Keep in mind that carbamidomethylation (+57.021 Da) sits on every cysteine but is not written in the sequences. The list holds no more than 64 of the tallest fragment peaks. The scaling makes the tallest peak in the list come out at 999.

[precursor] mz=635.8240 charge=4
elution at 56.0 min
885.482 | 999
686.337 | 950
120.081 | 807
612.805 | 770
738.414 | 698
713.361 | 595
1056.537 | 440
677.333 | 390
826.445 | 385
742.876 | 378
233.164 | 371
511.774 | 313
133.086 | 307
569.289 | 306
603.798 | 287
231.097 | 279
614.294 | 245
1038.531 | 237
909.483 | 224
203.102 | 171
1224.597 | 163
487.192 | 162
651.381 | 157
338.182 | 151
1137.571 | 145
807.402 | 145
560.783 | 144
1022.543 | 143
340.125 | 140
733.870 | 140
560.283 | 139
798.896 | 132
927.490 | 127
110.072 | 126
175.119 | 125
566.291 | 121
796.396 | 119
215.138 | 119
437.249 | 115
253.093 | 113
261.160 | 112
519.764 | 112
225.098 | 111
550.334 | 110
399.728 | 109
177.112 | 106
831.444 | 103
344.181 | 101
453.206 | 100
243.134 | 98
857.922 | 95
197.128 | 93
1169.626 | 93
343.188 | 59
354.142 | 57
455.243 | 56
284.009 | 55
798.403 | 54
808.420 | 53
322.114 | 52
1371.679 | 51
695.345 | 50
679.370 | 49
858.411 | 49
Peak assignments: y7+ at 885.482, y11++ at 686.337, Imm-F at 120.081, y10++ at 612.805, y6+ at 738.414, b6+ at 713.361, b9+ at 1056.537, y11-H2O++ at 677.333, b7+ at 826.445, y12++ at 742.876, a2+ at 233.164, y8++ at 511.774, y9++ at 569.289, y10-H2O++ at 603.798, TE internal at 231.097, b5+ at 614.294, b9-H2O+ at 1038.531, b8-H2O+ at 909.483, TE-CO internal at 203.102, y10+ at 1224.597, FSN[Deamidated]H internal at 487.192, y5+ at 651.381, y2+ at 338.182, y9+ at 1137.571, y13++ at 807.402, y9-H2O++ 13C at 560.783, y8+ at 1022.543, SN[Deamidated]H internal at 340.125, y12-H2O++ at 733.870, y9-H2O++ at 560.283, y13-NH3++ at 798.896, b8+ at 927.490, Imm-H at 110.072, y1+ at 175.119, LT internal at 215.138, y3+ at 437.249, HD internal at 253.093, b2+ at 261.160, b9-H2O++ at 519.764, HD-CO internal at 225.098, y4+ at 550.334, LTE internal at 344.181, THDV internal at 453.206, EL internal at 243.134, y14++ at 857.922, LT-H2O internal at 197.128, b10+ at 1169.626, THD internal at 354.142, b8-H2O++ at 455.243, y20+++ at 798.403, SN[Deamidated]H-H2O internal at 322.114, y11+ at 1371.679, b6-H2O+ at 695.345
Sequence: FLTHDVLTELFSN[Deamidated]HFSTLVYR
How sure: very high
PTMs: deamidation on N13
Formula: C119H174N28O34
Intensity explained: 92%
Bond coverage: 18 of 20
Taxon: Homo sapiens
Precursor neutral mass: 2539.267 Da
Order taken from the database: T3-D5

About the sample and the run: Species sampled: Homo sapiens. Proteolysis: trypsin. Fragmentation used: HCD.